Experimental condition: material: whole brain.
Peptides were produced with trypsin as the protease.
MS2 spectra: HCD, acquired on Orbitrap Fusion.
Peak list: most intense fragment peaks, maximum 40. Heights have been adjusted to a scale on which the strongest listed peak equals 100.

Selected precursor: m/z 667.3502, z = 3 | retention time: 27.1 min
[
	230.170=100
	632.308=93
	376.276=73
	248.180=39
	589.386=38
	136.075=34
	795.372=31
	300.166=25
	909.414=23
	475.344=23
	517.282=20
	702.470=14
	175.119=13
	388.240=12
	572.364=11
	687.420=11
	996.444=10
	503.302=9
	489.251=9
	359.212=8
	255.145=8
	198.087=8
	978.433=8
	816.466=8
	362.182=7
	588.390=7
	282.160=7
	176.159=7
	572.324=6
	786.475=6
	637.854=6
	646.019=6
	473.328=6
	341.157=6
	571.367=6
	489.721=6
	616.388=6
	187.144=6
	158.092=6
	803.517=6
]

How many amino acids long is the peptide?
The peptide has 14 residues.

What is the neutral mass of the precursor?
That works out to 1999.029 Da: (m/z − 1.00728) × 3.

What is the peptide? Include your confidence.
(+229.16)-SAEDYNSSNTLNVK(+229.16)
Chance of being right: 99%

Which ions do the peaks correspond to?
immonium Y at 136.075; whole tag at 230.170; y1+ at 376.276; b2+ at 388.240; y2+ at 475.344; b3+ at 517.282; y3-NH3+ at 572.364; y3+ at 589.386; b4+ at 632.308; y4+ at 702.470; b5+ at 795.372; y5+ at 803.517; b6+ at 909.414; b7-H2O+ at 978.433; b7+ at 996.444

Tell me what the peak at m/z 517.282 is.
m/z 517.282 represents b3+, namely the first 3 residues (SAE), charge 1+.

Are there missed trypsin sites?
Zero missed sites.

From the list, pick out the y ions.
y1, y2, y3, y4 and y5.

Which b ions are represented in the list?
b2, b3, b4, b5, b6 and b7.